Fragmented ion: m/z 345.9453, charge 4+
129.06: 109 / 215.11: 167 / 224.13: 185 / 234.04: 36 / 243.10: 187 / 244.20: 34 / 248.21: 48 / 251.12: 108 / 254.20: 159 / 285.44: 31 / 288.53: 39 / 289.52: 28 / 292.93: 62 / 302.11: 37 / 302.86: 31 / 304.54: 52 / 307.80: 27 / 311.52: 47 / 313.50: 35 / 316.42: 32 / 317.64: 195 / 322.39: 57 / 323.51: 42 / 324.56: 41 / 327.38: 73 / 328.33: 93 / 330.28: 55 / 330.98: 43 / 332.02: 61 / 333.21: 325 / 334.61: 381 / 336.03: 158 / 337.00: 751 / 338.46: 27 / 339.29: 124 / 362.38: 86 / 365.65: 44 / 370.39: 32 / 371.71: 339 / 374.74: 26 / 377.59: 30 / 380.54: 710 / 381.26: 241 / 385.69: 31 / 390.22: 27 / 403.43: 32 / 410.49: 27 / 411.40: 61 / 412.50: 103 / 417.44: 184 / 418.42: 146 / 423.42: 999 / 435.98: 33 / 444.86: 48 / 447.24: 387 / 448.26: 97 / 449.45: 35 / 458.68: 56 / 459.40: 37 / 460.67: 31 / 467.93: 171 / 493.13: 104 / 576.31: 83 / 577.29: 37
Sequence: LHELKPSEGSRK [secure, 99%]
Modified residues: none; Elemental formula: C59H101N19O19; Monoisotopic mass: 1379.7521 Da; Mass error: -0.0 ppm; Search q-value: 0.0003; Protein match: Large ribosomal subunit protein uL15 (rplO, P19946); Residues: 3-14; Protein's organism: Bacillus subtilis
Peaks accounted for:
423.42,y_11+++
380.54,y_7++
447.24,y_4
334.61,y_9+++
224.13,y_4++
467.93,b_8++
129.06,y_1-H2O
251.12,b_2
493.13,b_4
412.50,b_11+++
448.26,y_4 13C
576.31,y_5
577.29,y_5 13C
390.22,y_3

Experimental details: The sample analysed here came from Bacillus subtilis subsp. subtilis str. 168. Sample details: strain: 168 trp+; material: cells (intracellular proteins); extract: Lys-C digest; method: LTQ Orbitrap Elite, CID. MS2 fragmentation method: CID. MS2 resolution: low (0.5 m/z tolerance).